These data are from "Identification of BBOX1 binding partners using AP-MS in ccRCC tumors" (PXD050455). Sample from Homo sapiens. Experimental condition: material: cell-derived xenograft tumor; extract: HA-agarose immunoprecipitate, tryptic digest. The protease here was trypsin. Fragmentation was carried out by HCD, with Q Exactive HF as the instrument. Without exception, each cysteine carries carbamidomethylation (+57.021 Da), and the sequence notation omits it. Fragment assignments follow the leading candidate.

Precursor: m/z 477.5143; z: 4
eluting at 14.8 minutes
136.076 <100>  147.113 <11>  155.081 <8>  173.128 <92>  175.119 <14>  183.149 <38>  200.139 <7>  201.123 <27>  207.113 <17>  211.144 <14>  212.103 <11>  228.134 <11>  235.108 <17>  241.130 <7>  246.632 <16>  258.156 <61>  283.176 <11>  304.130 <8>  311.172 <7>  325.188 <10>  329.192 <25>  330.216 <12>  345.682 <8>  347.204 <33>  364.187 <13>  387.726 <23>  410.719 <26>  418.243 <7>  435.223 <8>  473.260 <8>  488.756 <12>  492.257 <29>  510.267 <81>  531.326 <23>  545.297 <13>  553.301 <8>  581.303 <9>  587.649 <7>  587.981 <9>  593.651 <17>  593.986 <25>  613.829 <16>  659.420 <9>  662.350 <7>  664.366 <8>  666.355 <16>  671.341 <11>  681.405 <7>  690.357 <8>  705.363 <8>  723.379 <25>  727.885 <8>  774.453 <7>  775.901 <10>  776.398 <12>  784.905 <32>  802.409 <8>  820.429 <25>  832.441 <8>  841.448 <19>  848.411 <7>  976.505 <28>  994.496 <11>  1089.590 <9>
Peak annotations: none made
Top hit: unknown